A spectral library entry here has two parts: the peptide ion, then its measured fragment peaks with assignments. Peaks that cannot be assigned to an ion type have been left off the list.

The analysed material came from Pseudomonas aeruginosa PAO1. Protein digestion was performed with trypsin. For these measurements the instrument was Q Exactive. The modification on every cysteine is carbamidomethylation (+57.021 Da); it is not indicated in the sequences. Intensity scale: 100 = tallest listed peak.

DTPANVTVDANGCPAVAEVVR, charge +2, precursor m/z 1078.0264
169.097(17) = int(PA)
175.119(9) = y1
274.188(7) = y2
283.139(78) = int(PAN)
373.257(22) = y3
382.210(32) = int(PANV)
482.191(8) = b5-NH3
483.255(7) = int(PANVT)
499.213(7) = b5
573.335(40) = y5
580.274(22) = b6-H2O
581.263(10) = b6-NH3
598.283(24) = b6
840.491(54) = y8
1000.524(11) = y9
1057.541(37) = y10
1171.585(41) = y11
1242.622(42) = y12
1357.654(100) = y13
1456.724(36) = y14
1457.721(44) = y14 isotope
1540.734(8) = y15-NH3
1557.769(78) = y15
1558.769(96) = y15 isotope
How sure: confident, 99%